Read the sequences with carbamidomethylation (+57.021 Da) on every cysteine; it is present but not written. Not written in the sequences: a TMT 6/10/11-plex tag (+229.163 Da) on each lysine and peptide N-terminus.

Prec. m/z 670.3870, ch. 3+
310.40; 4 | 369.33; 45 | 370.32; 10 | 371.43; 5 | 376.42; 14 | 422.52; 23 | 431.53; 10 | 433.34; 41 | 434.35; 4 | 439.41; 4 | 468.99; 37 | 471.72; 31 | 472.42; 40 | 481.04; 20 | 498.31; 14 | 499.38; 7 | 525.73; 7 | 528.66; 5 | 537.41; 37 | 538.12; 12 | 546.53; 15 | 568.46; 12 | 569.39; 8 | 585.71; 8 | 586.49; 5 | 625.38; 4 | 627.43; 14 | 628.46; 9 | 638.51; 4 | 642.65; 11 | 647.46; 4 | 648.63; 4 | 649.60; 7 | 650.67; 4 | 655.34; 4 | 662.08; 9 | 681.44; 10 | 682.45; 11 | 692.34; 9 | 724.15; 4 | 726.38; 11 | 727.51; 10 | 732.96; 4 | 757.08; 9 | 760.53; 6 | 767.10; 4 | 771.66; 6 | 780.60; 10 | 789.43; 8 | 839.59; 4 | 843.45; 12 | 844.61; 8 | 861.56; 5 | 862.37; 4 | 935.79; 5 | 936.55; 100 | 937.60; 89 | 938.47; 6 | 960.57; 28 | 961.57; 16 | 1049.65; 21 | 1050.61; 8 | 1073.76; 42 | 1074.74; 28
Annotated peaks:
y3 369.33
y4 498.31
y5 627.43
y6 726.38
y7 839.59
y8 936.55
y8²⁺ 468.99
y9 1049.65
y11²⁺ 625.38
b5 647.46
b6 760.53
b7 861.56
b7²⁺ 431.53
b8 960.57
b8²⁺ 481.04
b9 1073.76
b9²⁺ 537.41
b11²⁺ 642.65
b12²⁺ 692.34
b7-H2O 843.45
b8-H2O²⁺ 471.72
b7-H2O iso1 844.61
b8 iso1 961.57
y9 iso1 1050.61
b9 iso1 1074.74
Candidate sequences:
1. SATASLTVLPLVEEPPR (very strong)
PTMs: only the fixed ones | Calculated monoisotopic mass: 2008.1407 Da | Matched intensity: 54% | Bonds covered: 10 of 16 | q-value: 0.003 | Neutral mass: 2008.139 Da | Peptide ends: one end was not made by the enzyme | Order not shown by the fragments: S1-S5, P15-R17

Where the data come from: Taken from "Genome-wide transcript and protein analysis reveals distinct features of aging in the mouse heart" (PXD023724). Sample source (organism): Mus musculus. Whole hearts lysed in SDS buffer, reduced/alkylated, methanol/chloroform precipitated, Lys-C/trypsin digested, TMT 10-plex labelled, basic reversed-phase fractionated into 24 fractions, LC-MS/MS on Orbitrap Fusion. Conditions of this sample: strain: Diversity Outbred; material: heart; mixed in run: 10 mice of ages 6, 12 and 18 months, both sexes. Proteolytic enzyme: trypsin. Spectra were recorded on Orbitrap Fusion using CID fragmentation. Fragment tolerance: 0.5 m/z.